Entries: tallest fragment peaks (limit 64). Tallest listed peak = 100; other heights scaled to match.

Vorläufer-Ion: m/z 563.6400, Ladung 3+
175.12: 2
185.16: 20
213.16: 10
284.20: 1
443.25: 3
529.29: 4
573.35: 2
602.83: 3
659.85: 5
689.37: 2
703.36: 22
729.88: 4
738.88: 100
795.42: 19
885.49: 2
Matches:
1. VLASNFAQLGDEIRR | confident, 99%
PTMs: none; Molecular formula: C73H121N23O23; Precursor mass error: -1.4 ppm; Matched intensity: 97%; Observed mass: 1687.898 Da
Peak labels:
* 175.12 = y1
* 185.16 = a2
* 213.16 = b2
* 284.20 = b3
* 529.29 = y9(2+)
* 573.35 = y4
* 602.83 = y10(2+)
* 659.85 = y11(2+)
* 703.36 = y12(2+)
* 729.88 = y13-H2O(2+)
* 738.88 = y13(2+)
* 795.42 = y14(2+)

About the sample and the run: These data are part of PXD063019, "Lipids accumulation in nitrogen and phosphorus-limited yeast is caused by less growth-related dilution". Species listed for the study: Yarrowia lipolytica and Rhodotorula toruloides. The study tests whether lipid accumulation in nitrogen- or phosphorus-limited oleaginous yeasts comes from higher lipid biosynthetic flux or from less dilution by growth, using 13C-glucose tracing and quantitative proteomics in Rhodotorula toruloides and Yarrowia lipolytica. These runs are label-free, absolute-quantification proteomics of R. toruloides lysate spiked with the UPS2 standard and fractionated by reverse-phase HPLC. The sample: strain: IFO0880; material: cells; method: label-free data-dependent acquisition, Orbitrap Fusion Lumos. The protease here was trypsin. Acquired with HCD fragmentation.